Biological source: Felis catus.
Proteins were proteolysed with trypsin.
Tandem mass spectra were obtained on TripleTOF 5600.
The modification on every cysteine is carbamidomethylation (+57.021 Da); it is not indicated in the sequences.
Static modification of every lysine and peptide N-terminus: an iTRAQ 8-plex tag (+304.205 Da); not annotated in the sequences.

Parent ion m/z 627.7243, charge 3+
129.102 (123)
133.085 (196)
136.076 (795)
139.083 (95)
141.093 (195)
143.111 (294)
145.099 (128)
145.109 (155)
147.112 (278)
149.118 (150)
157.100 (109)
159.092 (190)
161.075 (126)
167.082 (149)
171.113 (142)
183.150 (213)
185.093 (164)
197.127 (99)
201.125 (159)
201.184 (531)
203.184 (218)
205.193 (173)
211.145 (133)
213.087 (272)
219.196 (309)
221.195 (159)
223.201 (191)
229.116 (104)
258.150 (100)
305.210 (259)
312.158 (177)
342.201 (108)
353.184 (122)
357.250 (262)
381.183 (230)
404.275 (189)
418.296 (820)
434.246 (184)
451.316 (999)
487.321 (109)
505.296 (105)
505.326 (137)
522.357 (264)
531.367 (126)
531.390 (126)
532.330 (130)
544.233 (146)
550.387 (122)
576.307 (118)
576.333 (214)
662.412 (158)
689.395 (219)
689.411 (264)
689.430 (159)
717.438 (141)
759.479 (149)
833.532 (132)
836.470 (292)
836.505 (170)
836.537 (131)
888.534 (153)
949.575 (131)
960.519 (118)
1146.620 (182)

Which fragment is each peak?
451.316 (y1 +K) | 550.387 (y2 +V) | 833.532 (y5 +PSV) | 505.296 (b2 +EA) | 576.333 (b3 +A) | 689.411 (b4 +L) | 836.470 (b5 +F) | 949.575 (b6 +I) | 305.210 (intact tag)

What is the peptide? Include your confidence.
1. EAALFIVPSVVK | confident

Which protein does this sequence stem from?
FERM domain-containing protein (KRIT1, A0ABI7WMR6), residues 107 to 118.

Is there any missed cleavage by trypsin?
No, none.

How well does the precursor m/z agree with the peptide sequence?
With a calculated m/z of 627.7272, the error comes to -4.6 ppm.

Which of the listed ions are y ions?
y1, y2 and y5.